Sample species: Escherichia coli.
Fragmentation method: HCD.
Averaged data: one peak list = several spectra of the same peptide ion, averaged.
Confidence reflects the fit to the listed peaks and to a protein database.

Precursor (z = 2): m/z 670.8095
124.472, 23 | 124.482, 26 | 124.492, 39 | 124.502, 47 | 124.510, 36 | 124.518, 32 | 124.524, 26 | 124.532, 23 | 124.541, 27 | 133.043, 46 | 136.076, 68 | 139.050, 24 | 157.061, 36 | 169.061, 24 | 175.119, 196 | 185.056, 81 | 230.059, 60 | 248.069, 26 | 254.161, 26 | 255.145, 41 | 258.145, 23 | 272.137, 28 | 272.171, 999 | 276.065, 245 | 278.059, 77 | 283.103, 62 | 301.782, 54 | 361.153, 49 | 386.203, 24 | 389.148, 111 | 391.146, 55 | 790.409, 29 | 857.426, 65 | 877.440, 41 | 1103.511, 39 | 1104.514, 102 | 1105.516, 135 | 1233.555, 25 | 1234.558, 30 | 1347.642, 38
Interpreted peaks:
790.409 y6
877.440 y7 +S
258.145 y2-NH3
386.203 y3-H2O
169.061 b2-H2O
283.103 b3-H2O
136.076 immonium Y
Likeliest peptide: EGNYSSWLEQK
Estimated probability: 60%
Next best: something unlisted (confidence 40%)